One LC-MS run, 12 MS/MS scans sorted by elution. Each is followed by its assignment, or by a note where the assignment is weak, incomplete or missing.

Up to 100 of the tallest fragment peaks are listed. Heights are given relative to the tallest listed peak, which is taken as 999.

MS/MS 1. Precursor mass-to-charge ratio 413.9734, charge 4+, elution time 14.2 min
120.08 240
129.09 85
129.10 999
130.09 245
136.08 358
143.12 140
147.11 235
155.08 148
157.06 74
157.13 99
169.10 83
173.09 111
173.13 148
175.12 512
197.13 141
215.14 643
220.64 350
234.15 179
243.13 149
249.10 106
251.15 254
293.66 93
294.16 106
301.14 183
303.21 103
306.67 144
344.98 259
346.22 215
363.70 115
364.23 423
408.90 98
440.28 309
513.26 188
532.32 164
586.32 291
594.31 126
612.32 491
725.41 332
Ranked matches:
- LEAN(+0.98)GKNSIIGDHKR (75%)
- LEANGKN(+0.98)SIIGDHKR (15%)
What each peak is (first sequence): {"175.12": "y1", "440.28": "y3", "220.64": "y3 2+", "612.32": "y5", "306.67": "y5 2+", "725.41": "y6", "408.90": "y11 3+", "243.13": "b2", "594.31": "y5-H2O", "215.14": "a2"}

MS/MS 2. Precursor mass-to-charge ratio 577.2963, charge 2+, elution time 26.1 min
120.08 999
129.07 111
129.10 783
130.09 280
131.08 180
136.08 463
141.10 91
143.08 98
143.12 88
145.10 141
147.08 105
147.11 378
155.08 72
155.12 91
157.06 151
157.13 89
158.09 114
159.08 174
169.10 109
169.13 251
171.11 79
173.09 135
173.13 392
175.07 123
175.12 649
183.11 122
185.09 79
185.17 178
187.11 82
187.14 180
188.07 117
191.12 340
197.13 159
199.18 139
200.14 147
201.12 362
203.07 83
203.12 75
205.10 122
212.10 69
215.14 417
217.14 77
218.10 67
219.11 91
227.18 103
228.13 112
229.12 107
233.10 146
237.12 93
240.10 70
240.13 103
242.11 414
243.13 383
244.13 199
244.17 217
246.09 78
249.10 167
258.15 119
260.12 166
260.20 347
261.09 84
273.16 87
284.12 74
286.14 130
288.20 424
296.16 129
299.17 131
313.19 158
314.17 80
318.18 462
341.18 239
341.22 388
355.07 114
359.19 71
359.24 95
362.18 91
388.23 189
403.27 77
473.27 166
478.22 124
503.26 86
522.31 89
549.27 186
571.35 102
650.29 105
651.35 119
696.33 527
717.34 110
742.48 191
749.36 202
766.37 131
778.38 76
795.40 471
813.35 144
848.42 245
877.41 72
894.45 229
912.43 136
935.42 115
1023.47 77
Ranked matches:
- SATVVFASTDR (99%)
What each peak is: {"175.12": "y1", "478.22": "y4", "549.27": "y5", "696.33": "y6", "795.40": "y7", "159.08": "b2", "260.12": "b3", "359.19": "b4", "158.09": "y1-NH3", "778.38": "y7-NH3", "242.11": "b3-H2O", "341.18": "b4-H2O", "131.08": "a2", "318.18": "int VFA", "120.08": "imm F"}

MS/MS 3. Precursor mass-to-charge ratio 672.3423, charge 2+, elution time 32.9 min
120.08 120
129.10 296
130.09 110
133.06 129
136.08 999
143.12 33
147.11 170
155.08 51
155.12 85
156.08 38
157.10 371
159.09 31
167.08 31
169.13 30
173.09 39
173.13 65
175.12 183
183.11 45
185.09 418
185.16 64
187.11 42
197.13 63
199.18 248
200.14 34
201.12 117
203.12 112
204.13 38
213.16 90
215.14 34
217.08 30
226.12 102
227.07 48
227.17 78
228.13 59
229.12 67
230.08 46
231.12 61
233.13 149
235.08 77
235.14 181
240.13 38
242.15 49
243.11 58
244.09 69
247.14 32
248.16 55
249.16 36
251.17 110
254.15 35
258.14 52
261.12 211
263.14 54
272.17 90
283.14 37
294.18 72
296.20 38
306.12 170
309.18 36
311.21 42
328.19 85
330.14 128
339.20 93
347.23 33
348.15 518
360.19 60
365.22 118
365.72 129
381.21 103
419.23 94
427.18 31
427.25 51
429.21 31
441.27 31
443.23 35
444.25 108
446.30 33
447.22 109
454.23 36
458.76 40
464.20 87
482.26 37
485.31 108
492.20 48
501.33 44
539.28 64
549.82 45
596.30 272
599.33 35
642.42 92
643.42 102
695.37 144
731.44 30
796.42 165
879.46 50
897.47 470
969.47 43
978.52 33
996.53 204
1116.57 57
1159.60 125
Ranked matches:
- SPYVTTVGGTSFK (90%)
What each peak is: {"147.11": "y1", "294.18": "y2", "381.21": "y3", "482.26": "y4", "539.28": "y5", "596.30": "y6", "695.37": "y7", "796.42": "y8", "897.47": "y9", "996.53": "y10", "1159.60": "y11", "185.09": "b2", "348.15": "b3", "447.22": "b4", "129.10": "y1-H2O", "130.09": "y1-NH3", "879.46": "y9-H2O", "978.52": "y10-H2O", "167.08": "b2-H2O", "330.14": "b3-H2O", "429.21": "b4-H2O", "157.10": "a2", "419.23": "a4", "173.13": "int VT-CO", "183.11": "int VT-H2O", "201.12": "int VT", "233.13": "int PY-CO", "235.14": "int YV-CO", "240.13": "int TVG-H2O", "258.14": "int TVG", "261.12": "int PY", "263.14": "int YV", "360.19": "int PYV", "120.08": "imm F", "136.08": "imm Y"}

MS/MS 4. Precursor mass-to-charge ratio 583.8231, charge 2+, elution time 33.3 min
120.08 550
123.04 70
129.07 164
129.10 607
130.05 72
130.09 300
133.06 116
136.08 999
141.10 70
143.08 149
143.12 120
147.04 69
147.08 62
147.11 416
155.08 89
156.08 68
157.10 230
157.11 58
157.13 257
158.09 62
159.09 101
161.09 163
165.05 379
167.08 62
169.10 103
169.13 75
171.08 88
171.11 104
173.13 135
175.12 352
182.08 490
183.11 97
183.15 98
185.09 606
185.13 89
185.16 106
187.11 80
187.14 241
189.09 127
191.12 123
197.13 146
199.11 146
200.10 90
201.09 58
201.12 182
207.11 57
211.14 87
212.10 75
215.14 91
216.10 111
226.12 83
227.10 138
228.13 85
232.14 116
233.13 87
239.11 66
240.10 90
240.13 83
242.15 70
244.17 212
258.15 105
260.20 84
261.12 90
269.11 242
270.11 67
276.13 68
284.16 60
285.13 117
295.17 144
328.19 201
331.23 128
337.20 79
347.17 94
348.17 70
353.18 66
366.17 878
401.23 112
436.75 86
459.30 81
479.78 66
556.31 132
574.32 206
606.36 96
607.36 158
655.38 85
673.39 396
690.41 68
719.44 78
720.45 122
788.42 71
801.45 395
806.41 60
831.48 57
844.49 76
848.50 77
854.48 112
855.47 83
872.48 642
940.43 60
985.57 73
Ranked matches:
- KGSITSVQAIY (98%)
What each peak is: {"182.08": "y1", "295.17": "y2", "574.32": "b6", "673.39": "b7", "337.20": "b7 2+", "801.45": "b8", "401.23": "b8 2+", "872.48": "b9", "436.75": "b9 2+", "985.57": "b10", "169.10": "b2-NH3", "556.31": "b6-H2O", "655.38": "b7-H2O", "328.19": "b7-H2O 2+", "854.48": "b9-H2O", "844.49": "a9", "240.13": "int GSI-H2O", "258.15": "int GSI", "136.08": "imm Y"}

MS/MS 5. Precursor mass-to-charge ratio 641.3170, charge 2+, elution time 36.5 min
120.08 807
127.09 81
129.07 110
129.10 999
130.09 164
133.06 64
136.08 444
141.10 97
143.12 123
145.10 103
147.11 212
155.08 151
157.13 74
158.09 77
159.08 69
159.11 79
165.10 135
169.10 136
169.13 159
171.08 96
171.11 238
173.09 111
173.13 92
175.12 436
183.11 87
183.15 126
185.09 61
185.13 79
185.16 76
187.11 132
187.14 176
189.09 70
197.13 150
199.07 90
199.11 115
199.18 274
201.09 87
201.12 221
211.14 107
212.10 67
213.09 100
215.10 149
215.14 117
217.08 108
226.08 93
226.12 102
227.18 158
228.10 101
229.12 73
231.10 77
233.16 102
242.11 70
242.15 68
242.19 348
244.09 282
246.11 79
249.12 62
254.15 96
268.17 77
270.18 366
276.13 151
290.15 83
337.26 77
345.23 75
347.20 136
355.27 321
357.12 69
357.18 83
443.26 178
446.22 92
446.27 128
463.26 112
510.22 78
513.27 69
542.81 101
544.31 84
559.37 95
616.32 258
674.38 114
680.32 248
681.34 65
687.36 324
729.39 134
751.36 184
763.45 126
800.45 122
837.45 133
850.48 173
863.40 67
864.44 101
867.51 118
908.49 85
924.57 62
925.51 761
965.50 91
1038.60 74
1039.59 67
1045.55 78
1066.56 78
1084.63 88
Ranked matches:
- ATSGTLAGIM(+15.99)GMR (60%)
- ATSGTLAGIMGM(+15.99)R (25%)
The doubt is over which residue is modified.
What each peak is (first sequence): {"175.12": "y1", "510.22": "y4", "680.32": "y6", "751.36": "y7", "864.44": "y8", "965.50": "y9", "173.09": "b2", "158.09": "y1-NH3", "446.22": "y4-CH4SO", "616.32": "y6-CH4SO", "687.36": "y7-CH4SO", "800.45": "y8-CH4SO", "1045.55": "y11-CH4SO", "155.08": "b2-H2O", "242.11": "b3-H2O", "513.27": "b6-H2O", "145.10": "a2"}

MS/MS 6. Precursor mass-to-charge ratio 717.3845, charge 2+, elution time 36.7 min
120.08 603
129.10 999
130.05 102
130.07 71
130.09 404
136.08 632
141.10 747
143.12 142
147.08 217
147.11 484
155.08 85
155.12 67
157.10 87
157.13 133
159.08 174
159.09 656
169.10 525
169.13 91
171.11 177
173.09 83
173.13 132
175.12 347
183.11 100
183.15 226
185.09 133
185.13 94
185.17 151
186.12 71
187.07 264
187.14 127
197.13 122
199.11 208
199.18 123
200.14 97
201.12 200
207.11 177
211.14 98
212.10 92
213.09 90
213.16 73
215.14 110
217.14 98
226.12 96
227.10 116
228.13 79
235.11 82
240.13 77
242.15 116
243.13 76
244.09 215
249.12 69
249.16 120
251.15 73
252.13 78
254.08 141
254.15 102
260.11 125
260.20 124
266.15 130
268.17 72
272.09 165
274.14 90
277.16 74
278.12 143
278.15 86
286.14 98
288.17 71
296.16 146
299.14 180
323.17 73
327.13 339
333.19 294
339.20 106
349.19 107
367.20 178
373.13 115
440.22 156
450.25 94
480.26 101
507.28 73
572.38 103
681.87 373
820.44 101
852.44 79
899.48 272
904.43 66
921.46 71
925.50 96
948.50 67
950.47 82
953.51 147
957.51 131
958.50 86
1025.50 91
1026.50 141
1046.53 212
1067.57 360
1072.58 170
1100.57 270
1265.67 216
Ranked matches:
- APPTPAPDDLAQLK (99%)
What each peak is: {"147.11": "y1", "260.20": "y2", "572.38": "y5", "899.48": "y8", "450.25": "y8 2+", "1067.57": "y10", "1265.67": "y12", "681.87": "y13 2+", "169.10": "b2", "266.15": "b3", "367.20": "b4", "129.10": "y1-H2O", "130.09": "y1-NH3", "349.19": "b4-H2O", "141.10": "a2", "339.20": "a4", "278.15": "int PPT-H2O", "296.16": "int PPT"}

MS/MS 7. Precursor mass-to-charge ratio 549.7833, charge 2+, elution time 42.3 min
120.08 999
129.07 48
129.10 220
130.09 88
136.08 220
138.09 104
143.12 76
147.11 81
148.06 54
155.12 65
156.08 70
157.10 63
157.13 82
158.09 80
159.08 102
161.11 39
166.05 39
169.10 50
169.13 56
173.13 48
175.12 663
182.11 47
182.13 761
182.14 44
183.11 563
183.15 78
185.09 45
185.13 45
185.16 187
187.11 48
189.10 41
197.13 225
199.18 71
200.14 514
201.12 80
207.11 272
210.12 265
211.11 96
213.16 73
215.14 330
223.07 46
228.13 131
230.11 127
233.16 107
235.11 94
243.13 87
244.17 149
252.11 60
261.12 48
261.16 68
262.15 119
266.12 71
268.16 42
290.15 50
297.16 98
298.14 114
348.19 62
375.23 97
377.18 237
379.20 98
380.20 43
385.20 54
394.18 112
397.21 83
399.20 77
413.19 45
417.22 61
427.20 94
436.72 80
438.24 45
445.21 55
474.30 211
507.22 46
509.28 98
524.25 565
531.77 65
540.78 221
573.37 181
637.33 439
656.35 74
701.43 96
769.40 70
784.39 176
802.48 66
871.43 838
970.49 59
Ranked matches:
- QVSFLFSDR (99%)
What each peak is: {"175.12": "y1", "290.15": "y2", "377.18": "y3", "524.25": "y4", "637.33": "y5", "871.43": "y7", "970.49": "y8", "228.13": "b2", "158.09": "y1-NH3", "507.22": "y4-NH3", "210.12": "b2-H2O", "211.11": "b2-NH3", "297.16": "b3-H2O", "298.14": "b3-NH3", "445.21": "b4-NH3", "200.14": "a2", "540.78": "precursor-H2O 2+", "169.10": "int VS-H2O", "187.11": "int VS", "207.11": "int SF-CO", "233.16": "int FL-CO", "235.11": "int SF", "261.16": "int FL", "348.19": "int SFL", "120.08": "imm F"}

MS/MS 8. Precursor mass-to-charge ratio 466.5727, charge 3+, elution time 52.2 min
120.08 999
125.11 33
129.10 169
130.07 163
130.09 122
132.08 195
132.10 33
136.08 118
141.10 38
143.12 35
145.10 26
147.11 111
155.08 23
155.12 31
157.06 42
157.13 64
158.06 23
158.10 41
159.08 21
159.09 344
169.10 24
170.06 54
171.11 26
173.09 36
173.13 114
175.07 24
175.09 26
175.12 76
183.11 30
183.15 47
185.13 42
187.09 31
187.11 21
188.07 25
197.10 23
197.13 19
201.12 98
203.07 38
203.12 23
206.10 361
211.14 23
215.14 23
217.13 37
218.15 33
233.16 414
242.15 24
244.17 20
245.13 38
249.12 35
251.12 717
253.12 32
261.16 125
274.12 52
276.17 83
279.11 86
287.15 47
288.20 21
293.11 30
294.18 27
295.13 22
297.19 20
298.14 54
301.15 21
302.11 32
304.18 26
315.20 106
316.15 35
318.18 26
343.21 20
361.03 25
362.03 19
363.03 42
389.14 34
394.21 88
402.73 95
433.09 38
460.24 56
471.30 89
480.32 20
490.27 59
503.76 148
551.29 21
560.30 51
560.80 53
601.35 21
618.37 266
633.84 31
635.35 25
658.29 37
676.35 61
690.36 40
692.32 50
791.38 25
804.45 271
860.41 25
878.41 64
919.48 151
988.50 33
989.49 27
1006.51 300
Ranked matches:
- MFLSDWFRPAK (99%)
What each peak is: {"147.11": "y1", "218.15": "y2", "315.20": "y3", "471.30": "y4", "618.37": "y5", "804.45": "y6", "402.73": "y6 2+", "919.48": "y7", "460.24": "y7 2+", "1006.51": "y8", "503.76": "y8 2+", "560.30": "y9 2+", "633.84": "y10 2+", "279.11": "b2", "129.10": "y1-H2O", "130.09": "y1-NH3", "201.12": "y2-NH3", "297.19": "y3-H2O", "601.35": "y5-NH3", "394.21": "y6-NH3 2+", "988.50": "y8-H2O", "989.49": "y8-NH3", "551.29": "y9-H2O 2+", "251.12": "a2", "141.10": "int PA-CO", "169.10": "int PA", "175.07": "int SD-CO", "203.07": "int SD", "233.16": "int FL-CO", "261.16": "int FL", "274.12": "int DW-CO", "298.14": "int LSD-H2O", "302.11": "int DW", "304.18": "int FR", "316.15": "int LSD", "389.14": "int SDW", "120.08": "imm F", "159.09": "imm W", "560.80": "y9 2+ 13C"}

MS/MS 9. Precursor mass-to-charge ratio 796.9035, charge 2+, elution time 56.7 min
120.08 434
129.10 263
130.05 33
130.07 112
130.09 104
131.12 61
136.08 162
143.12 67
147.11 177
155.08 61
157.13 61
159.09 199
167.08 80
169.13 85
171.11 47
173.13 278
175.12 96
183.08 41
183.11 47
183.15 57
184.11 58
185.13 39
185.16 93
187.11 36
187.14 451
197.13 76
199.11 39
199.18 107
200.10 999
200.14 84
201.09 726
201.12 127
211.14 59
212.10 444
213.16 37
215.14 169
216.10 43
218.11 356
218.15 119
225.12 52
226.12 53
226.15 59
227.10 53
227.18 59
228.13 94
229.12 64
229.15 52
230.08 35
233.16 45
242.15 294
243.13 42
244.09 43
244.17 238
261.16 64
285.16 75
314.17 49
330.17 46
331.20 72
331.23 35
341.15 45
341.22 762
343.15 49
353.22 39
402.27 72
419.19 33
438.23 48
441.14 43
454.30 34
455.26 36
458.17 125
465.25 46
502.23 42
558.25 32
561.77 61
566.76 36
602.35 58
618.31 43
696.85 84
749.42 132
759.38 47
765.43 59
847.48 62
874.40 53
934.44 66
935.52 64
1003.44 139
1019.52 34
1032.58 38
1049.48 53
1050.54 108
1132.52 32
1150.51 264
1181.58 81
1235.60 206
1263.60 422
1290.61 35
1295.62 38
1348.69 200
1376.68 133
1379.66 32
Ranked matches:
- SLPNMDSVFAEAIAK (99%)
What each peak is: {"147.11": "y1", "218.15": "y2", "331.23": "y3", "402.27": "y4", "602.35": "y6", "749.42": "y7", "935.52": "y9", "1050.54": "y10", "1181.58": "y11", "1295.62": "y12", "696.85": "y13 2+", "201.12": "b2", "129.10": "y1-H2O", "130.09": "y1-NH3", "200.14": "y2-H2O", "183.11": "b2-H2O", "173.13": "a2", "120.08": "imm F"}

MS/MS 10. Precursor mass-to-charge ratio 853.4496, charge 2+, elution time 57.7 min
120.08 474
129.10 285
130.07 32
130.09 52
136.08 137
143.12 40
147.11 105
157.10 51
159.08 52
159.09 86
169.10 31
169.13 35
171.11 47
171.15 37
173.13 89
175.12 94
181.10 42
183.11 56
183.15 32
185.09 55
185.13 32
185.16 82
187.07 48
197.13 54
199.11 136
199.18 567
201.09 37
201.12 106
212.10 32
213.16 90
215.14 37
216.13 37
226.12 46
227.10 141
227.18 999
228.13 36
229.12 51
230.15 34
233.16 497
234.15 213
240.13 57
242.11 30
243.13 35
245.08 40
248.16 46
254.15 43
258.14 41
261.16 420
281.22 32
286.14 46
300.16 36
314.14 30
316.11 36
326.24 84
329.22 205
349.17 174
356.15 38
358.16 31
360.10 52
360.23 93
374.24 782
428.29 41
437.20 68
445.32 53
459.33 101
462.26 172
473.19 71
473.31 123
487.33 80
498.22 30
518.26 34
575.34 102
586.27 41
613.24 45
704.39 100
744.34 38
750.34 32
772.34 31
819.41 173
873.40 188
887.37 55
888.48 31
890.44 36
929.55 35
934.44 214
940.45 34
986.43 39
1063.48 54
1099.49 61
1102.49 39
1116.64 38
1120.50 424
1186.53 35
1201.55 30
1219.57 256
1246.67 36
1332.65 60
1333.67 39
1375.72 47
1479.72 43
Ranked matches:
- ILFIVGEN(+0.98)DELLDSK (99%)
What each peak is: {"147.11": "y1", "234.15": "y2", "349.17": "y3", "462.26": "y4", "575.34": "y5", "704.39": "y6", "819.41": "y7", "934.44": "y8", "1063.48": "y9", "1120.50": "y10", "1219.57": "y11", "1332.65": "y12", "1479.72": "y13", "227.18": "b2", "374.24": "b3", "487.33": "b4", "129.10": "y1-H2O", "130.09": "y1-NH3", "216.13": "y2-H2O", "1102.49": "y10-H2O", "1201.55": "y11-H2O", "199.18": "a2", "459.33": "a4", "157.10": "int VG", "159.08": "int GE-CO", "185.16": "int IV-CO", "187.07": "int GE", "201.12": "int LD-CO", "213.16": "int IV", "215.14": "int EL-CO", "229.12": "int LD", "233.16": "int LF-CO", "243.13": "int EL", "245.08": "int EN(+0.98)", "261.16": "int LF", "286.14": "int VGE", "358.16": "int DEL", "360.10": "int EN(+0.98)D", "360.23": "int FIV", "473.19": "int N(+0.98)DEL", "473.31": "int LFIV", "120.08": "imm F"}

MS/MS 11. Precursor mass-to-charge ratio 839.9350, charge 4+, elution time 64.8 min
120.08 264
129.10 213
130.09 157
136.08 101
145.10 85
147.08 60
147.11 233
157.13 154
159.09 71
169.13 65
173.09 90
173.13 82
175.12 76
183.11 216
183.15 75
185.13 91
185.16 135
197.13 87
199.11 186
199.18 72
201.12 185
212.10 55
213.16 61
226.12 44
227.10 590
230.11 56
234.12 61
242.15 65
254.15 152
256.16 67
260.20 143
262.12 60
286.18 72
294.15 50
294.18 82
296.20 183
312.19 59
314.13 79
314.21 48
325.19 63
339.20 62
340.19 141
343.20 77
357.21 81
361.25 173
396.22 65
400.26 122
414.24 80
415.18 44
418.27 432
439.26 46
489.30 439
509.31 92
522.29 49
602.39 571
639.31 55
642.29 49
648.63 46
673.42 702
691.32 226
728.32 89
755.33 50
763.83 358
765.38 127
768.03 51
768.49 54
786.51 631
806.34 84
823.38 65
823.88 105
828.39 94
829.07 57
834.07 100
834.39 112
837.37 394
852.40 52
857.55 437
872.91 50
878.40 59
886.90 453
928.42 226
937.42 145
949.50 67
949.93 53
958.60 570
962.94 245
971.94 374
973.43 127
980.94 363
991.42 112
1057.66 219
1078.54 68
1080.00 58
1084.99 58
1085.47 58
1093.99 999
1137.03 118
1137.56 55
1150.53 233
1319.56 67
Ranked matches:
- NFTGRN(+0.98)DANPETHAFVTSPEIVTALAIAGTLK (90%)
- N(+0.98)FTGRNDANPETHAFVTSPEIVTALAIAGTLK (5%)
The doubt is over which residue is modified.
What each peak is (first sequence): {"147.11": "y1", "260.20": "y2", "361.25": "y3", "418.27": "y4", "489.30": "y5", "602.39": "y6", "673.42": "y7", "786.51": "y8", "857.55": "y9", "958.60": "y10", "1057.66": "y11", "262.12": "b2", "691.32": "b6", "806.34": "b7", "991.42": "b9", "728.32": "b13 2+", "763.83": "b14 2+", "837.37": "b15 2+", "886.90": "b16 2+", "937.42": "b17 2+", "980.94": "b18 2+", "1093.99": "b20 2+", "1150.53": "b21 2+", "129.10": "y1-H2O", "130.09": "y1-NH3", "400.26": "y4-H2O", "201.12": "y4-NH3 2+", "768.49": "y8-H2O", "878.40": "b16-NH3 2+", "928.42": "b17-H2O 2+", "971.94": "b18-H2O 2+", "1084.99": "b20-H2O 2+", "1085.47": "b20-NH3 2+", "234.12": "a2", "145.10": "int TA-CO", "157.13": "int AL-CO", "173.09": "int TA", "185.13": "int AL", "185.16": "int IV-CO", "199.11": "int PE-CO", "212.10": "int NP", "213.16": "int IV", "227.10": "int PE", "230.11": "int AGT", "242.15": "int IAG", "256.16": "int ALA", "286.18": "int TAL", "296.20": "int IVT-H2O", "314.13": "int SPE", "314.21": "int IVT", "340.19": "int PEI", "343.20": "int IAGT", "357.21": "int TALA", "415.18": "int TSPE", "439.26": "int PEIV", "120.08": "imm F"}

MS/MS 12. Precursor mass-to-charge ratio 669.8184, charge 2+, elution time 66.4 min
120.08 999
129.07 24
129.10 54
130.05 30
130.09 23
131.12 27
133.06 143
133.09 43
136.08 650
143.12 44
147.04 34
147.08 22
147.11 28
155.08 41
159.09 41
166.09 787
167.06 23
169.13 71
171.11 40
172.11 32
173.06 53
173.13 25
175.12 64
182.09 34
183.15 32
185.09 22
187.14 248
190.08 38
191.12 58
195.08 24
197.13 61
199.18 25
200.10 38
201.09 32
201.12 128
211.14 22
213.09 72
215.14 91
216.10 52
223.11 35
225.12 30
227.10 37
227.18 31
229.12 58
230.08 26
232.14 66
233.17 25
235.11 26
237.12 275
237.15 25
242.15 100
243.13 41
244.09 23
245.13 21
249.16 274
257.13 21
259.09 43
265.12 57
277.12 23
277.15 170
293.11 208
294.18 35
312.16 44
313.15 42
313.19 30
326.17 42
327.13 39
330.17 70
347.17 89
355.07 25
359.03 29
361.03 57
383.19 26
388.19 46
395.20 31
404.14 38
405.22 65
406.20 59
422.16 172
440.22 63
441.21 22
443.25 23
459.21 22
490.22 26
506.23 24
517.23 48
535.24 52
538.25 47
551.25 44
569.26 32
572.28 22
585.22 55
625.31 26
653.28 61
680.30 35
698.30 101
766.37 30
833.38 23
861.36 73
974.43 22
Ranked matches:
- YLYEEYLQAF (99%)
What each peak is: {"166.09": "y1", "237.12": "y2", "277.15": "b2", "440.22": "b3", "569.26": "b4", "698.30": "b5", "861.36": "b6", "347.17": "y3-H2O", "551.25": "b4-H2O", "680.30": "b5-H2O", "249.16": "a2", "172.11": "int QA-CO", "200.10": "int QA", "242.15": "int LQ", "259.09": "int EE", "265.12": "int YE-CO", "293.11": "int YE", "313.19": "int LQA", "388.19": "int LYE-H2O", "404.14": "int YEE-H2O", "406.20": "int LYE", "422.16": "int YEE", "535.24": "int LYEE", "585.22": "int YEEY", "120.08": "imm F", "136.08": "imm Y"}

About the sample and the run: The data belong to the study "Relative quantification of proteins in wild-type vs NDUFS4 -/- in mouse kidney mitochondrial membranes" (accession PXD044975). Sample source (organism): Mus musculus. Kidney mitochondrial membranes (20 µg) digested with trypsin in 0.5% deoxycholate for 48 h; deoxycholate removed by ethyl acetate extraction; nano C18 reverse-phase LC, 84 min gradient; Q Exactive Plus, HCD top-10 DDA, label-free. The sample: material: kidney mitochondrial membranes; genotype: wild type; health: healthy; time: age 4-5 weeks. Protease used: trypsin. Fragmentation was carried out by HCD.